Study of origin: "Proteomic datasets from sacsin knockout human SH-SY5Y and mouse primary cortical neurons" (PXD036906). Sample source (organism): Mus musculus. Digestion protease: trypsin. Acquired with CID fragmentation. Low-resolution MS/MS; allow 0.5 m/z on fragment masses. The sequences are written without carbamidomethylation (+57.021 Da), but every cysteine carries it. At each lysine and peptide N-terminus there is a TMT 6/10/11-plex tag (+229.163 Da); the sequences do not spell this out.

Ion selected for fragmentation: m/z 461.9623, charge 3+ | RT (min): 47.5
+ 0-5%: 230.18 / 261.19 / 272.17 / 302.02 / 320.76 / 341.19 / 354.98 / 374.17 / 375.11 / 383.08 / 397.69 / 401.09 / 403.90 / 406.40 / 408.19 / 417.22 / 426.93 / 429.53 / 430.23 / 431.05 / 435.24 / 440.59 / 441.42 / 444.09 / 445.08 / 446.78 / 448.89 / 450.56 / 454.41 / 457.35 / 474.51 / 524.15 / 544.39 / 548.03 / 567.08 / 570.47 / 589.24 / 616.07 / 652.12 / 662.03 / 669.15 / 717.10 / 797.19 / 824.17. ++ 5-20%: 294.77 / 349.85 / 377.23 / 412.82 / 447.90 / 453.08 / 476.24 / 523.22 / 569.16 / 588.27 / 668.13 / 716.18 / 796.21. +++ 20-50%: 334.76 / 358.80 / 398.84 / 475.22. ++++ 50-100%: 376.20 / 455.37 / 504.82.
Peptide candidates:
  GPNAVQLVK (prob. 99%)
Formula: C57[13C]8H112N14[15N]2O16
Calculated mass: 1382.8651 Da
Precursor error: -0.0 ppm
Organism: Mus musculus
Neutral mass: 1382.865 Da
Assigned peaks:
ion	m/z
y1	376.20
y2	475.22
y3	588.27
y4(2+)	358.80
b4	569.16
b5	668.13
b5(2+)	334.76
b6	796.21
b6(2+)	398.84
b7(2+)	455.37
b8(2+)	504.82
y1 isotope	377.23
y2 isotope	476.24
y3 isotope	589.24
b5 isotope	669.15
b6 isotope	797.19